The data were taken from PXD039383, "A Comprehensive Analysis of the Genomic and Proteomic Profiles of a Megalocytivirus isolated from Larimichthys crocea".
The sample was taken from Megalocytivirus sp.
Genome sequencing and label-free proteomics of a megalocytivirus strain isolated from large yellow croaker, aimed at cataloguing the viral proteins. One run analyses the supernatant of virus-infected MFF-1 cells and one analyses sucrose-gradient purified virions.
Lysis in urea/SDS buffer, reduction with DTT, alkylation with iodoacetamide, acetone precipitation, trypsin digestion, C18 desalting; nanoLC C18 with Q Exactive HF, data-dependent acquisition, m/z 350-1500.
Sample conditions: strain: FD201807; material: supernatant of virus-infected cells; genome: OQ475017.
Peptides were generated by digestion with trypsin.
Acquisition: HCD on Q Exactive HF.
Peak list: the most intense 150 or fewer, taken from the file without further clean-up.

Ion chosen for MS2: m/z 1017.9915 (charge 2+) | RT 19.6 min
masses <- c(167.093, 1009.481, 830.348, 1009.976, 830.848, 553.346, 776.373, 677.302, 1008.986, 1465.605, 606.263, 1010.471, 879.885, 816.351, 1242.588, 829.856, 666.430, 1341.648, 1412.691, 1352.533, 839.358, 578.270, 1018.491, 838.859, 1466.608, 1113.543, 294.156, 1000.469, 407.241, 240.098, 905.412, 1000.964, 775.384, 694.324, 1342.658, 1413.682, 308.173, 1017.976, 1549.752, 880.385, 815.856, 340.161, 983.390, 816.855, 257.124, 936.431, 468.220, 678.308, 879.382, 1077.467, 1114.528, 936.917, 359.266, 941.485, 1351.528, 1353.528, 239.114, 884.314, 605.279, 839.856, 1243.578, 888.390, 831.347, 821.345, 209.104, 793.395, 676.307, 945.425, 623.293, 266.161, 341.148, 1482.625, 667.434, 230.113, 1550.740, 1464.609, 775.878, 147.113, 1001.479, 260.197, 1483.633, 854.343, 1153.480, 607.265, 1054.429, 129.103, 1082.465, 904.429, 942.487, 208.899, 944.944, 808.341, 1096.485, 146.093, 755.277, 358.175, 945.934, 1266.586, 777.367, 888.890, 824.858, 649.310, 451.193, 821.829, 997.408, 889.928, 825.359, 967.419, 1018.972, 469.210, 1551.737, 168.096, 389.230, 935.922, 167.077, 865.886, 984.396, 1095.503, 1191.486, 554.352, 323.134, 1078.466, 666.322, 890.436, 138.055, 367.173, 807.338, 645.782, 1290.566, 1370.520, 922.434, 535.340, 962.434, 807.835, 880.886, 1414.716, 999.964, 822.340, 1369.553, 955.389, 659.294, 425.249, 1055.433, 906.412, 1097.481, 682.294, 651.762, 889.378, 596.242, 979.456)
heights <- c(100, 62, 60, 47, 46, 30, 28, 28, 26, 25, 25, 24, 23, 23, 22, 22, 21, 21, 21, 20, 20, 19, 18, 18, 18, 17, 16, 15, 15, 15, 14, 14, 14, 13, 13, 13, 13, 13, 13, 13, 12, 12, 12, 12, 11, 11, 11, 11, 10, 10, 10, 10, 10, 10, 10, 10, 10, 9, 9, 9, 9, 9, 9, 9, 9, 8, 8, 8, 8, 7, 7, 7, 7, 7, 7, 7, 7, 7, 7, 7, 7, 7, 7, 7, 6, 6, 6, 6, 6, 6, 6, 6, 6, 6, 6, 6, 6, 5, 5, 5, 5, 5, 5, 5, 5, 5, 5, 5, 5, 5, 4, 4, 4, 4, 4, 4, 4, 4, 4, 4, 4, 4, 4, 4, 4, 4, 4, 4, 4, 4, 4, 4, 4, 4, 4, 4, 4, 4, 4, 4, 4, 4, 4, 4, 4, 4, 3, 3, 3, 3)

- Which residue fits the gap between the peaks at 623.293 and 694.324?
  A residue mass of 71.037, that of alanine (A), matches the observed gap of 71.031.

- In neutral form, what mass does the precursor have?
  Result 2033.968 Da; calc: (m/z − 1.00728) × 2.

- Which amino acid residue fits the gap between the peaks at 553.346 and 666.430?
  gap=113.084; residue=leucine or isoleucine (L/I); residue mass=113.084

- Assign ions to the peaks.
  - y1 +K, 147.113
- y2 +L, 260.197
- y3 +V, 359.266
- y4 +H(cam), 553.346
- y5 +I, 666.430
- y7 +C(cam)D, 941.485
- y9 +GD, 1113.543
- y10 +E, 1242.588
- y11 +V, 1341.648
- y12 +A, 1412.691
- y13 +H, 1549.752
- y13²⁺, 775.384
- y15²⁺ +TQ, 889.928
- b2 +QQ, 257.124
- b3 +T, 358.175
- b5 +QH, 623.293
- b6 +A, 694.324
- b7 +V, 793.395
- b8 +E, 922.434
- b9 +G, 979.456
- b12 +DC(cam)D, 1369.553
- b13 +I, 1482.625
- b14²⁺ +H(cam), 838.859
- b15²⁺ +V, 888.390
- b16²⁺ +L, 944.944
- y1-H2O, 129.103
- b2-H2O, 239.114
- b2-NH3, 240.098
- b3-H2O, 340.161
- b3-NH3, 341.148
- b4-H2O, 468.220
- b4-NH3, 469.210
- b5-H2O, 605.279
- b5-NH3, 606.263
- b6-H2O, 676.307
- b6-NH3, 677.302
- b7-NH3, 776.373
- b8-H2O, 904.429
- b8-NH3, 905.412
- b9-NH3, 962.434
- b10-NH3, 1077.467
- b12-H2O, 1351.528
- b12-NH3, 1352.533
- b13-H2O, 1464.609
- b13-NH3, 1465.605
- b14-H2O²⁺, 829.856
- b14-NH3²⁺, 830.348
- b15-H2O²⁺, 879.382
- b15-NH3²⁺, 879.885
- b16-H2O²⁺, 935.922
- b16-NH3²⁺, 936.431
- prec-H2O²⁺, 1008.986
- prec-NH3²⁺, 1009.481
- HA internal, 209.104
- QT internal, 230.113
- H(cam)V-CO internal, 266.161
- H(cam)V internal, 294.156
- IH(cam) internal, 308.173
- TQH internal, 367.173
- IH(cam)V internal, 407.241
- y4+i, 554.352
- b5-NH3+i, 607.265
- y5+i, 667.434
- b6-NH3+i, 678.308
- b14-NH3²⁺+i, 830.848
- b14-NH3²⁺+2i, 831.347
- b14²⁺+i, 839.358
- b14²⁺+2i, 839.856
- b15-NH3²⁺+i, 880.385
- b15-NH3²⁺+2i, 880.886
- b15²⁺+i, 888.890
- y15²⁺+i, 890.436
- b8-NH3+i, 906.412
- y7+i, 942.487
- prec-NH3²⁺+i, 1009.976
- prec-NH3²⁺+2i, 1010.471
- b10-NH3+i, 1078.466
- y11+i, 1342.658
- b12-NH3+i, 1353.528
- y12+i, 1413.682
- b13-NH3+i, 1466.608
- b13+i, 1483.633

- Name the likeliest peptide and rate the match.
  QQTQHAVEGDC(cam)DIH(cam)VLK
Reliability: 0.90
Competing matches: none found

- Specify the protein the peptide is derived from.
  Alpha-2-HS-glycoprotein (AHSG, P12763, Bos taurus), residues 104 to 120.

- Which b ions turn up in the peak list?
  b2, b3, b5, b6, b7, b8, b9, b12, b13, b14, b15 and b16.

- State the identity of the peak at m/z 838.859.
  Peak m/z 838.859 -> b14²⁺: the first 14 residues (QQTQHAVEGDCDIH), charge 2+.